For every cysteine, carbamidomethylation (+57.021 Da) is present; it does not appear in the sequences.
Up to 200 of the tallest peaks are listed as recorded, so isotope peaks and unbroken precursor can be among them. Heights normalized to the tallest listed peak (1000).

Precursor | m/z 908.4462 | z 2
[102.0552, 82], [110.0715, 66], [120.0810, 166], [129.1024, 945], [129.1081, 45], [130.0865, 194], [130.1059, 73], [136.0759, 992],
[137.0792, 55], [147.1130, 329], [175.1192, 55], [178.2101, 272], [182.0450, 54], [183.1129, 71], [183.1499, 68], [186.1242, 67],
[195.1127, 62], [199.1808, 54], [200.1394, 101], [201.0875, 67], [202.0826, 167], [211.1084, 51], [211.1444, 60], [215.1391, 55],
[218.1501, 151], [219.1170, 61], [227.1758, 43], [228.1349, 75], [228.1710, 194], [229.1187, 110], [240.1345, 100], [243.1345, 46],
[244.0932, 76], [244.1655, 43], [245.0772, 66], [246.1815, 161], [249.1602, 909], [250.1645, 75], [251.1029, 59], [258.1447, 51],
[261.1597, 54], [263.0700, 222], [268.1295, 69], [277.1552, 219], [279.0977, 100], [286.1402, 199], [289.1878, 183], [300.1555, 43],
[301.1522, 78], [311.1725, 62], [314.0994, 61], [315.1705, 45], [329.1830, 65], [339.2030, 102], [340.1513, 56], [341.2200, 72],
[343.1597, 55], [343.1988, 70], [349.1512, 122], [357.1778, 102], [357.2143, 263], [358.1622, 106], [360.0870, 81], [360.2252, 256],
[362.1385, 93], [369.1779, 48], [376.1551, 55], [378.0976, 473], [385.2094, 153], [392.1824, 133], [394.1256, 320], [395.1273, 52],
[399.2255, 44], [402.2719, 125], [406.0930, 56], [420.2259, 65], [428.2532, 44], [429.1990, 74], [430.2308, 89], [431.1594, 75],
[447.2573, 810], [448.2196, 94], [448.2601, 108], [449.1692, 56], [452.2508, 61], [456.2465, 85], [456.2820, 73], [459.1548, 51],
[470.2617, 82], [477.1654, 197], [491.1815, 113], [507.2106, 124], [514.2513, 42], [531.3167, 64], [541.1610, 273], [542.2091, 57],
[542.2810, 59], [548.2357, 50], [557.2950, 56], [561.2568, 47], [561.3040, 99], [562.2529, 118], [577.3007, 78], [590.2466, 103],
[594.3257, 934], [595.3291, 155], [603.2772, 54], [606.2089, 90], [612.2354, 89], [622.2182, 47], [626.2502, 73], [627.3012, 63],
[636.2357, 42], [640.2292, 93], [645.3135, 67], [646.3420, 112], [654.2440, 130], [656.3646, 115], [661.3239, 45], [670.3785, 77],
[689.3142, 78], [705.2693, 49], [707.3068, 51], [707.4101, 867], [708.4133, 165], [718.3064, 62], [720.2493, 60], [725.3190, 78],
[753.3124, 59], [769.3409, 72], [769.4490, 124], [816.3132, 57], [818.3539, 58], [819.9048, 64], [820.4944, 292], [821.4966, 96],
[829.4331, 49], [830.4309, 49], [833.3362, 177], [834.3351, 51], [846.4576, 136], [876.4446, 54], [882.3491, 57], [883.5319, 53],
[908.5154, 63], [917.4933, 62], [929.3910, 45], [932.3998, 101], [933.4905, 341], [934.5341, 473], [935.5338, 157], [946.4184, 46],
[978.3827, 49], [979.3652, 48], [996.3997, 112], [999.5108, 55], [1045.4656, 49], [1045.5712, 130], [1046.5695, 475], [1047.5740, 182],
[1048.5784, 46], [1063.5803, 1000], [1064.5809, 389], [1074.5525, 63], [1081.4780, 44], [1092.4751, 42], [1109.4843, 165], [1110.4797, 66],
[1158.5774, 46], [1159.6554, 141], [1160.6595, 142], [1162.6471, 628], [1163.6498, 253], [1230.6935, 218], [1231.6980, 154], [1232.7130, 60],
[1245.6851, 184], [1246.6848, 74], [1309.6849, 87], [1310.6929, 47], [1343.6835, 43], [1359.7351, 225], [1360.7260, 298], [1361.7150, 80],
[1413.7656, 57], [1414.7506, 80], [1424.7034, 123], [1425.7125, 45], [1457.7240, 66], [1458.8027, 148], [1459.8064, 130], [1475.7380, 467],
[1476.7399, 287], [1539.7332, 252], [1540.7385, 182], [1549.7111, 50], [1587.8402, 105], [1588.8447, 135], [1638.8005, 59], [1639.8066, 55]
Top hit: IYDDM(ox)VENILFSNVK
Est. probability: 99%
Mods: oxidation on M5
Precursor error: +1.0 ppm
Backbone bonds with an ion: 13 of 14
Order not fixed by the main ion series: I1-Y2
Assignments:
147.11 y1
246.18 y2
360.23 y3
447.26 y4
594.33 y5
707.41 y6
820.49 y7
934.53 y8
1063.58 y9
1162.65 y10
1309.68 y11
1424.70 y12
1539.73 y13
277.16 b2
392.18 b3
507.21 b4
654.24 b5
753.31 b6
882.35 b7
996.40 b8
1109.48 b9
129.10 y1-H2O
130.09 y1-NH3
228.17 y2-H2O
343.20 y3-NH3
430.23 y4-NH3
577.30 y5-NH3
1045.57 y9-H2O
1245.69 y11-CH4SO
646.34 y11-H2O²⁺
1360.73 y12-CH4SO
1475.74 y13-CH4SO
1638.80 y14-CH4SO
590.25 b5-CH4SO
636.24 b5-H2O
689.31 b6-CH4SO
818.35 b7-CH4SO
932.40 b8-CH4SO
978.38 b8-H2O
979.37 b8-NH3
1158.58 b10-CH4SO
249.16 a2
626.25 a5
725.32 a6
1081.48 a9
876.44 parent-CH4SO²⁺
199.18 internal IL-CO
200.14 internal NI-CO
202.08 internal SN
211.11 internal VE-H2O
227.18 internal IL
228.13 internal NI
229.12 internal VE
244.09 internal EN
251.10 internal YD-CO
261.16 internal LF
263.07 internal DM(ox)
279.10 internal YD
301.15 internal SNV
341.22 internal NIL
343.16 internal VEN
349.15 internal FSN
357.18 internal ENI
362.14 internal DM(ox)V
376.16 internal M(ox)VE
378.10 internal DDM(ox)
394.13 internal YDD
448.22 internal FSNV
456.25 internal VENI
470.26 internal ENIL
477.17 internal DDM(ox)V
491.18 internal DM(ox)VE
541.16 internal YDDM(ox)
102.06 imm E
120.08 imm F
136.08 imm Y
130.11 y1-H2O+i
137.08 imm Y+i
250.16 a2+i
395.13 internal YDD+i
448.26 y4+i
595.33 y5+i
708.41 y6+i
821.50 y7+i
935.53 y8+i
1064.58 y9+i
1110.48 b9+i
1163.65 y10+i
1246.68 y11-CH4SO+i
1310.69 y11+i
1361.72 y12-CH4SO+i
1425.71 y12+i
1476.74 y13-CH4SO+i
1540.74 y13+i
1639.81 y14-CH4SO+i

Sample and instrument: Sample organism: Borreliella burgdorferi.